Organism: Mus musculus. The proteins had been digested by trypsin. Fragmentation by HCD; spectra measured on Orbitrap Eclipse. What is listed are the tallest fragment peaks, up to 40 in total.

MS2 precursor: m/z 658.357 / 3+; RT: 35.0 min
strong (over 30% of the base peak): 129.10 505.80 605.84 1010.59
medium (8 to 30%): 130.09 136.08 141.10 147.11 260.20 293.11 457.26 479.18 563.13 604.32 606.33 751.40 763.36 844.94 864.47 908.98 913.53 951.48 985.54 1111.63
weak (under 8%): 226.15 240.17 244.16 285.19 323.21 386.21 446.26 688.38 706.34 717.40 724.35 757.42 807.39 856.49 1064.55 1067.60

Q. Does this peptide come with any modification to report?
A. The answer is yes: carbamidomethylation on the N-terminus.

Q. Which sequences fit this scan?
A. [+57.0215]-VKGEYEVTPPKLEGELK
Estimated probability: 85%
Other candidates: nothing close

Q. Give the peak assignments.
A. y1 at 147.11; y2 at 260.20; y4 at 446.26; y6 at 688.38; y8 at 913.53; y9 at 1010.59; y9^2 at 505.80; y10 at 1111.63; y15^2 at 844.94; y16^2 at 908.98; y16^3 at 606.33; b2 at 285.19; b6 at 763.36; y1-NH3 at 130.09; a1 at 129.10; PK internal at 226.15; EY internal at 293.11; PPK internal at 323.21; GEYE internal at 479.18; immonium Y at 136.08